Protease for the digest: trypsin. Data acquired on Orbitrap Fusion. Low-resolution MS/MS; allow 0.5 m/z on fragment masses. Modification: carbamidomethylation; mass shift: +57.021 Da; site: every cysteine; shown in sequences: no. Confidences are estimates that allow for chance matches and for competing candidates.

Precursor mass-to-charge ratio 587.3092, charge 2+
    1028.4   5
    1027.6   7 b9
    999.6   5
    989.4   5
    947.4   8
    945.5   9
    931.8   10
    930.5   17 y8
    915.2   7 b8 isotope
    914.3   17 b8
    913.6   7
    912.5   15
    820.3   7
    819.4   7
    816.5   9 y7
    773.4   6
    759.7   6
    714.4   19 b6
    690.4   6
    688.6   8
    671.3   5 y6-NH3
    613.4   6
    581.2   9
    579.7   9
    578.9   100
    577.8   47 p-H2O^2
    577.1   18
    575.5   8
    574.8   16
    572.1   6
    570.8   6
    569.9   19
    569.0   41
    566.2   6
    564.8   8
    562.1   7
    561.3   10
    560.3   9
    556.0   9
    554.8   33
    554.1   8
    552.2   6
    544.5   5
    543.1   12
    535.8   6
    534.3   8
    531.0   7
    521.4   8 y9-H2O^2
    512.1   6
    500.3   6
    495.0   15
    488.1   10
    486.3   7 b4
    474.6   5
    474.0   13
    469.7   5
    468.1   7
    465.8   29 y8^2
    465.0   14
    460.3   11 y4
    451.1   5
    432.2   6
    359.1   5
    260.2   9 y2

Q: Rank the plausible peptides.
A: NENKLDAELK
Posterior probability: 99%

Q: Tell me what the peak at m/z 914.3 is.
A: m/z 914.3 is assigned as b8, that is, the first 8 residues (NENKLDAE), charge 1+.

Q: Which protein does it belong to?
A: 5-methyltetrahydropteroyltriglutamate--homocysteine S-methyltransferase (KP509_14G083200, A0A8T2TEU5), residues 340 to 349.

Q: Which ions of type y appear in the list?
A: y2, y4, y7 and y8.

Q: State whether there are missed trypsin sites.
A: Yes: after K4 (1 in all).